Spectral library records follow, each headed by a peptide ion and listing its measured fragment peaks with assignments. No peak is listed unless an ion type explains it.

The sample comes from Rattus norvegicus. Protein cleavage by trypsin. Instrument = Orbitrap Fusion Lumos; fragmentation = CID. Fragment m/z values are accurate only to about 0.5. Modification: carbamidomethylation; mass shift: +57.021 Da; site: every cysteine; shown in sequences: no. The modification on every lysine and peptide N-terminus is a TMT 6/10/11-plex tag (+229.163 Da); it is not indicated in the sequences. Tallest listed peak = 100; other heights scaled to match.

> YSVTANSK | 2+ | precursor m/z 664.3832
-----
365.23 : 16 a1
376.24 : 9 y1
393.19 : 30 b1
452.23 : 5 a2
463.25 : 17 y2
480.22 : 29 b2
551.33 : 13 a3
560.35 : 5 y3-NH3
561.27 : 14 b3-H2O
577.31 : 26 y3
578.47 : 3 y3 13C
579.25 : 37 b3
648.43 : 27 y4
649.44 : 11 y4 13C
652.37 : 3 a4
655.61 : 100 parent-H2O²⁺
680.38 : 19 b4
723.38 : 3 a5
733.33 : 6 b5-H2O
749.43 : 72 y5
750.34 : 4 y5 13C
751.39 : 13 b5
848.48 : 29 y6
865.43 : 19 b6
866.42 : 3 b6 13C
918.50 : 3 y7-NH3
924.54 : 3 a7
934.52 : 3 b7-H2O
935.51 : 71 y7
936.54 : 5 y7 13C
952.48 : 10 b7
-----
Confidence: 99%

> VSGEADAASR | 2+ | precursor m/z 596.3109
-----
175.19 : 3 y1
245.12 : 5 y2-NH3
301.23 : 6 a1
329.17 : 9 b1
386.25 : 4 y4-H2O
404.25 : 87 y4
416.26 : 5 b2
473.17 : 2 b3
502.24 : 2 y5-NH3
519.36 : 3 y5
572.17 : 5 y6-H2O
573.35 : 2 y6-H2O 13C
574.30 : 9 a4
587.36 : 37 parent-H2O²⁺
590.23 : 14 y6
602.35 : 8 b4
673.31 : 3 b5
776.28 : 6 y8
788.43 : 100 b6
789.36 : 5 b6 13C
859.41 : 6 b7
863.36 : 22 y9
930.43 : 10 b8
999.54 : 2 b9-H2O
1017.47 : 7 b9
-----
Confidence: 99%

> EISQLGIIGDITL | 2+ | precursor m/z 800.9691
-----
472.26 : 17 b2
631.44 : 50 y6
687.30 : 34 b4
791.81 : 50 parent-H2O²⁺
914.71 : 13 y9
970.65 : 100 b7
1083.73 : 53 b8
1255.78 : 17 b10
1368.93 : 13 b11
-----
Confidence: 99%